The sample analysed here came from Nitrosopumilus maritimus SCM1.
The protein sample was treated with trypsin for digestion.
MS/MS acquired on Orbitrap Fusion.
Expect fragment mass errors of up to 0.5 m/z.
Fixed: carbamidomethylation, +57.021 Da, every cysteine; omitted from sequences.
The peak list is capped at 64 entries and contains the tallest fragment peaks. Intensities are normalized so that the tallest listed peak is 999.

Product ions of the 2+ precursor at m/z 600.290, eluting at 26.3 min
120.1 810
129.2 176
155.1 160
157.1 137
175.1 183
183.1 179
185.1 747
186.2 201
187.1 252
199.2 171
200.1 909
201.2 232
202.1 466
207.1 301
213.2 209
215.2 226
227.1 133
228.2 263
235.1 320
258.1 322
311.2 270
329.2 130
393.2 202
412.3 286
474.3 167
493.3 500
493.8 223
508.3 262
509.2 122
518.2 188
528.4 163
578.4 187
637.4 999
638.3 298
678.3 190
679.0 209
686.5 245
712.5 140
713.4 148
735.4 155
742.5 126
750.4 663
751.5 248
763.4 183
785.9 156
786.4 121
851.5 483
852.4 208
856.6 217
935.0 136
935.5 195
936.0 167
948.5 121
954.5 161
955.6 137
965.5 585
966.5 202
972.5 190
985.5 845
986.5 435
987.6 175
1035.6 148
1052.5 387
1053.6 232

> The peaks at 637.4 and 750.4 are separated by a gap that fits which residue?
The match is leucine or isoleucine (L/I): gap 113.0, residue mass 113.1.

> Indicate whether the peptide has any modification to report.
No modifications to list.

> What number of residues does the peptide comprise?
Length: 10 residues.

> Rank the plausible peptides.
- FSNTLEDFAR: 99%

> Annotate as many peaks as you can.
y(5) 637.4, y(6) 750.4, y(8) 965.5, y(7) 851.5, y(9) 1052.5, b(2) 235.1, a(2) 207.1, y(5) 13C 638.3, y(2)-H2O 228.2, y(4) 508.3, y(6) 13C 751.5, y(9) 13C 1053.6, y(7) 13C 852.4, y(8) 13C 966.5, y(3) 393.2, y(1) 175.1, b(8) 954.5, y(1)-H2O 157.1, y(8)-NH3 948.5